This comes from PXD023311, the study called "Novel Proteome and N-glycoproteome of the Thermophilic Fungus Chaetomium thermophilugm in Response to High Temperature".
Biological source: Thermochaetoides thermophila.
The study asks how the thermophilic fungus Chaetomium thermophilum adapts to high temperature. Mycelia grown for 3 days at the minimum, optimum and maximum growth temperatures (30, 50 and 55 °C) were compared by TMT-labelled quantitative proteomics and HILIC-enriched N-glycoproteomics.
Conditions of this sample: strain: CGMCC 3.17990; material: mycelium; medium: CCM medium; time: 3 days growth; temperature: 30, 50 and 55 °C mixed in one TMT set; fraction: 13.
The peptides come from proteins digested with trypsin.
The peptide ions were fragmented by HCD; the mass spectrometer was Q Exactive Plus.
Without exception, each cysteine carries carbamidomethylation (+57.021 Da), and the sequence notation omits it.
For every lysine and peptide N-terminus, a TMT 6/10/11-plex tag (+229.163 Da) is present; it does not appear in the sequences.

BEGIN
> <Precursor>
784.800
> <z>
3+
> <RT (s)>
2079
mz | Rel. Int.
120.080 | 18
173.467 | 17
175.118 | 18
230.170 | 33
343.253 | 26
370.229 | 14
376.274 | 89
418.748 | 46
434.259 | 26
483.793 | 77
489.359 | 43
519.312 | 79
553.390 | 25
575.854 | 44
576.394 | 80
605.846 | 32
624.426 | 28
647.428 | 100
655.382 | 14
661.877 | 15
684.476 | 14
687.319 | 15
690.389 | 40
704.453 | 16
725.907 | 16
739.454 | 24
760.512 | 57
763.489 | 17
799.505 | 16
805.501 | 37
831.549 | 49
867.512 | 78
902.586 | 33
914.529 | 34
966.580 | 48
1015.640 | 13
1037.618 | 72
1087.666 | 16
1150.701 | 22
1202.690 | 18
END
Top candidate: IPIADQVAIDGGAAALASLK (0.99)
Formula: C100[13C]8H184N24[15N]2O31; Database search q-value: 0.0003; Species: Chaetomium thermophilum; Observed mass: 2351.378 Da
Fragment ions: y1 at 376.274 | y2 at 489.359 | y3 at 576.394 | y4 at 647.428 | y5 at 760.512 | y6 at 831.549 | y7 at 902.586 | y10 at 1087.666 | y11 at 1202.690 | b1 at 343.253 | b3 at 553.390 | b4 at 624.426 | b5 at 739.454 | b6 at 867.512 | b7 at 966.580 | b8 at 1037.618 | b9 at 1150.701 | whole tag at 230.170